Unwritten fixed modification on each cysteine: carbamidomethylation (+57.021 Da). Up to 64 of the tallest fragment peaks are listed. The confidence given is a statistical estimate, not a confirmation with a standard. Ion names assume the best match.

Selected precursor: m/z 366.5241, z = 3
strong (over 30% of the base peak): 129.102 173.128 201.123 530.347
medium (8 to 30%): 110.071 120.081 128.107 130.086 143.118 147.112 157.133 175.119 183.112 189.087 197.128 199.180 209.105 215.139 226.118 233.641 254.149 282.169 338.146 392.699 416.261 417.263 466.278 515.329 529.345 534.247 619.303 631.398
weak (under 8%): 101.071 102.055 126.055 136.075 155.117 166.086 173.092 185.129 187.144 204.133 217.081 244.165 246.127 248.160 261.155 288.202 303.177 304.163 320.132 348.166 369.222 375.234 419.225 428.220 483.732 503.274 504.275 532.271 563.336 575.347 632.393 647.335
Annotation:
147.112  y1
261.155  y2
419.225  y4
534.247  y5
647.335  y6
392.699  y7²⁺
428.220  y8²⁺
226.118  b4²⁺
129.102  y1-H2O
130.086  y1-NH3
483.732  y9-H2O²⁺
215.139  a2
102.055  immonium E
110.071  immonium H
Interpretation: LEAHIDSANK - 99%
Elemental formula: C46H76N14O17
Calculated mass: 1096.5513 Da
Mass error: -0.7 ppm
Share of listed intensity explained: 22%
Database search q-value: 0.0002
Protein: Myosin-9 (MYH9, P35579)
Organism: Homo sapiens
Termini: one end was not made by the enzyme

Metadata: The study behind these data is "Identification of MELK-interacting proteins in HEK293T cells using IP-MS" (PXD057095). The sample analysed here came from Homo sapiens. Recorded for this sample: strain: HEK293T; material: cell lysate; extract: anti-FLAG immunoprecipitate, 3×FLAG peptide eluate; time: 48 h after transfection. Proteolysis was carried out with trypsin. For these measurements the instrument was Q Exactive HF and fragmentation was done by HCD.